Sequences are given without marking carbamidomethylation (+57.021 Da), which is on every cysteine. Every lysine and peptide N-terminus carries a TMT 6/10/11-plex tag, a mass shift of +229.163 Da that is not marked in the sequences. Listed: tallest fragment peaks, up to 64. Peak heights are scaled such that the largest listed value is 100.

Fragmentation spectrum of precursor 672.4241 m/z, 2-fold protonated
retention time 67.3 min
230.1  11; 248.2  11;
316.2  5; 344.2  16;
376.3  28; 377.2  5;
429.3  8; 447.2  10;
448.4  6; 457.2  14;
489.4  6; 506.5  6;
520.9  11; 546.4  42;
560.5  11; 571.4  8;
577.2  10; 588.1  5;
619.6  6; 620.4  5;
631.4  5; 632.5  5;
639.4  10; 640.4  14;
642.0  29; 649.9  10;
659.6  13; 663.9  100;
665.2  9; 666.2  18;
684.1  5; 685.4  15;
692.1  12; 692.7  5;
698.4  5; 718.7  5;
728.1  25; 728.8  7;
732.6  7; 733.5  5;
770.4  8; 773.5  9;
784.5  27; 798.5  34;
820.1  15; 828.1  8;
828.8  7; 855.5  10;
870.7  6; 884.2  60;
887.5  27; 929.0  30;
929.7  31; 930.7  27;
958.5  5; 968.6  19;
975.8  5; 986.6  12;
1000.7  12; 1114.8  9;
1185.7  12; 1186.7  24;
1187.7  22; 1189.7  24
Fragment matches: 376.3 -> y1+ +K, 489.4 -> y2+ +I, 546.4 -> y3+ +G, 659.6 -> y4+ +I, 773.5 -> y5+ +N, 887.5 -> y6+ +N, 1000.7 -> y7+ +I, 344.2 -> b1+ +N, 457.2 -> b2+ +I, 571.4 -> b3+ +N, 685.4 -> b4+ +N, 798.5 -> b5+ +I, 855.5 -> b6+ +G, 968.6 -> b7+ +I, 870.7 -> y6-NH3+, 316.2 -> a1+, 429.3 -> a2+, 377.2 -> y1+ iso1
Assignment: NINNIGIK, 0.99
Modified residues: only the fixed ones
Calculated monoisotopic mass: 1342.8338 Da
Explained intensity: 29%
Cleavages seen: 7 of 7
Termini: one end was not made by the enzyme
Stretches of unproven order: none

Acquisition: Source species: Homo sapiens. Recorded for this sample: fraction: 18. Digestion: trypsin. The spectra come from Orbitrap Fusion Lumos, and fragmentation was by CID. Fragments were measured at unit resolution, so match them within 0.5 m/z.